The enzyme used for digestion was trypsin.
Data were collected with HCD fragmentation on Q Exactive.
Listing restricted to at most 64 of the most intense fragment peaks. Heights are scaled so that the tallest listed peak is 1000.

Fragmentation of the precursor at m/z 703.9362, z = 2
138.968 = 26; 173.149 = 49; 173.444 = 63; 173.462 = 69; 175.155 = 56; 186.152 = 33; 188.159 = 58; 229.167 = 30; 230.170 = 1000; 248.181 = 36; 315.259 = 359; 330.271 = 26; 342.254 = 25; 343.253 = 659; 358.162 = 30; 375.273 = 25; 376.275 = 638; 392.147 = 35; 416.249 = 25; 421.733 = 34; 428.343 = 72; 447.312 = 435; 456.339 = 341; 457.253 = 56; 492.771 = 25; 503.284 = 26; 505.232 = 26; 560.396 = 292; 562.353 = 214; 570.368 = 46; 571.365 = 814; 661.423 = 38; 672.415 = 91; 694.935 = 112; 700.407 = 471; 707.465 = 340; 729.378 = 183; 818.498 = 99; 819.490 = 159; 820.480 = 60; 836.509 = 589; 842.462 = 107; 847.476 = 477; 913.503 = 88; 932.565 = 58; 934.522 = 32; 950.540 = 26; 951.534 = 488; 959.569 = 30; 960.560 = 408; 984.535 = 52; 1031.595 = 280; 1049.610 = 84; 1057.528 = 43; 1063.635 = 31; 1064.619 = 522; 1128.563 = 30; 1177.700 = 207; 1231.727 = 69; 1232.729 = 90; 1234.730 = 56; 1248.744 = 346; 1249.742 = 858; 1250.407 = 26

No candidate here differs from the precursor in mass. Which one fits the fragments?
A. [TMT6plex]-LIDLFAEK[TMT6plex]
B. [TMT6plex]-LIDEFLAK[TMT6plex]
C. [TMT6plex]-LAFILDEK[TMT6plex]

Choose B, [TMT6plex]-LIDEFLAK[TMT6plex]. Compare the matched b and y ions: 8 for A, 14 for B and 4 for C.

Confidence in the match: 99%
Assignments: 230.170 cleaved tag; 315.259 a1; 343.253 b1; 358.162 IDE internal; 376.275 y1; 392.147 DEF internal; 428.343 a2; 447.312 y2; 456.339 b2; 505.232 IDEF internal; 560.396 y3; 571.365 b3; 672.415 a4; 694.935 precursor-H2O(2+); 700.407 b4; 707.465 y4; 818.498 y5-H2O; 836.509 y5; 847.476 b5; 932.565 a6; 951.534 y6; 960.560 b6; 1031.595 b7; 1064.619 y7